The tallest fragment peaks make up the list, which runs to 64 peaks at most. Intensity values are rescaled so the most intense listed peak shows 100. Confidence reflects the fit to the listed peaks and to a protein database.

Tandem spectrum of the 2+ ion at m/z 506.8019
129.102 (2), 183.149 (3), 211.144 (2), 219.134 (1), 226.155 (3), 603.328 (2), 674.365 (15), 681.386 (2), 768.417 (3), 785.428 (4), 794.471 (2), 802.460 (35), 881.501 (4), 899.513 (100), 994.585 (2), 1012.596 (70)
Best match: LPKARPMSL [0.99]
PTMs: none; Monoisotopic mass: 1011.5899 Da; Intensity explained: 97%; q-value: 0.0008; Source protein: Condensin-2 complex subunit D3 (NCAPD3, P42695); Organism: Homo sapiens; Observed mass: 1011.589 Da; Order taken from the database: R5-M7
Matched peaks: a2 (183.149), b2 (211.144), y2 (219.134), internal-PK (226.155), y5 (603.328), y6 (674.365), internal-PKARPM (681.386), y7-NH3 (785.428), b7 (794.471), y7 (802.460), b8 (881.501), y8 (899.513), precursor (1012.596)

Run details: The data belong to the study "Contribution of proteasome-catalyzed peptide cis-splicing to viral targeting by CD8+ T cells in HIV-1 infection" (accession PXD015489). In terms of species, the sample is from Homo sapiens. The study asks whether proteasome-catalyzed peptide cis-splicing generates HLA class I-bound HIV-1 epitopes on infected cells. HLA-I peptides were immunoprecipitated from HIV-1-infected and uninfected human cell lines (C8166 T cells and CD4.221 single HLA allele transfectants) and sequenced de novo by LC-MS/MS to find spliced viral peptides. Sample details: strain: C8166; material: T cell line cells; treatment: HIV-1 IIIB infection; extract: HLA class I-bound peptides (W6/32 immunoprecipitation). No protease was used to prepare these peptides. Instrument = Orbitrap Fusion Lumos.